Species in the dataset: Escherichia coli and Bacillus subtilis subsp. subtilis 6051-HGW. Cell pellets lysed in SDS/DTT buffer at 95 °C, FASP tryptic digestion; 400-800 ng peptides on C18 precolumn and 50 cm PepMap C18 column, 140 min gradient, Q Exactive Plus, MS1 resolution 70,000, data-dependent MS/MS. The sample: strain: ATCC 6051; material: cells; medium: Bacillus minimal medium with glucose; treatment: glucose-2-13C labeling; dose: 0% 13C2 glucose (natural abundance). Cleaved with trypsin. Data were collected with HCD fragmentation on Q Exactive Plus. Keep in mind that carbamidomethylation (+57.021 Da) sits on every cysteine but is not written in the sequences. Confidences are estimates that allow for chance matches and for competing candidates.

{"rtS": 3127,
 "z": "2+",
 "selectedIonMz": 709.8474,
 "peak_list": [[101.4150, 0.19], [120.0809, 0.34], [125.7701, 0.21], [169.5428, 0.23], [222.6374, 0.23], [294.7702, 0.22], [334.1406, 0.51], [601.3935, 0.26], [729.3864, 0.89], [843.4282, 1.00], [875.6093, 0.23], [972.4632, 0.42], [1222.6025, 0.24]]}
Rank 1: FGELENPDDVKR
Probability: 90%
Share of listed intensity explained: 64%; Observed mass: 1417.680 Da
Matched peaks:
imm. F	120.08
b3	334.14
y6	729.39
y7	843.43
y8	972.46